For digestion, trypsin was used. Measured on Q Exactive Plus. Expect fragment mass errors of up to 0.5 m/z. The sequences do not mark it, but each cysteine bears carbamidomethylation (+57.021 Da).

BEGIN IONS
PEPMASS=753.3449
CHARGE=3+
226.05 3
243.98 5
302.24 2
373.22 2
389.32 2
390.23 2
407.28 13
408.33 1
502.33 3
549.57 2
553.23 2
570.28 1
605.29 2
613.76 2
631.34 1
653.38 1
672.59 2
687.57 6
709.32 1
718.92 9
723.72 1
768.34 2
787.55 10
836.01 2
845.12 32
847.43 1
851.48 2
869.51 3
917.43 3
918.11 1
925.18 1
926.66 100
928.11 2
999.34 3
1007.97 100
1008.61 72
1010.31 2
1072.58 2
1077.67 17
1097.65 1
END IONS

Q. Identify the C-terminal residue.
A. Lysine, written K.

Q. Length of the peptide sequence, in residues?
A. 20 amino acid residues.

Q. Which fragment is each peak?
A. 1007.97 -> y18²⁺; 926.66 -> y17²⁺; 845.12 -> y16²⁺; 407.28 -> b3; 787.55 -> y15²⁺; 687.57 -> y13²⁺; 243.98 -> b2; 869.51 -> y9; 226.05 -> b2-H2O; 502.33 -> y6; 917.43 -> y17-H2O²⁺; 836.01 -> y16-H2O²⁺; 613.76 -> y12²⁺; 390.23 -> b3-NH3; 408.33 -> b3+i

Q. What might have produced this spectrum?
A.
1. NEYYDVTFEDLTHEGAGVAK: high, 99%

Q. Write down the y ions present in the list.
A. y6, y9, y12, y13, y15, y16, y17 and y18.

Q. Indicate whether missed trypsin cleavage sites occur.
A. The peptide contains none.

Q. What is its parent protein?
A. 23S rRNA (uracil-C(5))-methyltransferase RlmCD (rlmCD, O31503), residues 10 to 29.